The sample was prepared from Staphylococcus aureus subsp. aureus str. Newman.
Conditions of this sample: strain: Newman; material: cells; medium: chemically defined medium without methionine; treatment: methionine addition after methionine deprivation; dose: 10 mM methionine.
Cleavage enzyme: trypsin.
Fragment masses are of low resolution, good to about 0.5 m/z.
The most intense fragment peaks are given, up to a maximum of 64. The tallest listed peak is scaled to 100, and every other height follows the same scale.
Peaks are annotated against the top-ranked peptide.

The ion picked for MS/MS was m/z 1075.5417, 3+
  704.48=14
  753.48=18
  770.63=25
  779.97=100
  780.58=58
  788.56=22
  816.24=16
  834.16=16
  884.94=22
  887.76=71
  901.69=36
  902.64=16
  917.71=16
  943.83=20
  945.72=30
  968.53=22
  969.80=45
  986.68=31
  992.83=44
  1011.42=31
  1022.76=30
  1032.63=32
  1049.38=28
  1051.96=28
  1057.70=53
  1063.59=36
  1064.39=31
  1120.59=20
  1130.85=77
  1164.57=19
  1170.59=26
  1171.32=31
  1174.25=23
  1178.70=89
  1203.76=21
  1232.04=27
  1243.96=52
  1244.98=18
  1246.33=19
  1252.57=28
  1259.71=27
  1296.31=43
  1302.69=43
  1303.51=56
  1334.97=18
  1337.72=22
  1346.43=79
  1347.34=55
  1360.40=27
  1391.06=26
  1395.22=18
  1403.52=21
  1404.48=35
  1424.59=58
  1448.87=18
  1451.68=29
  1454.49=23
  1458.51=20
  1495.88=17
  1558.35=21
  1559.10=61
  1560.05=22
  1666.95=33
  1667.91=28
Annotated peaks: {"b7-H2O": 704.48, "y14^2": 779.97, "y7": 788.56, "b15^2": 834.16, "y16^2": 887.76, "y8": 901.69, "y8 iso1": 902.64, "b9-H2O": 968.53, "b9": 986.68, "y20^2": 1120.59, "y10": 1130.85, "b11-H2O": 1203.76, "y11": 1243.96, "y11 iso1": 1244.98, "y22^2": 1252.57, "y23^2": 1302.69, "b24-H2O^2": 1334.97, "y24^2": 1360.40, "y12": 1391.06, "b26-H2O^2": 1448.87, "b13": 1451.68, "y26^2": 1454.49, "y14": 1559.10, "y14 iso1": 1560.05, "b15": 1666.95, "b15 iso1": 1667.91}
Assignment: EGMTSDTYTK[Label:13C(6)15N(2)]VDDSQPAFINDILK[Label:13C(6)15N(2)]VEGVK[Label:13C(6)15N(2)]
Posterior probability: 0.99
Mods: a heavy SILAC label on K10, a heavy SILAC label on K24 and a heavy SILAC label on K29 | Calculated mass: 3223.6021 Da | Intensity explained: 41% | Measured neutral mass: 3223.603 Da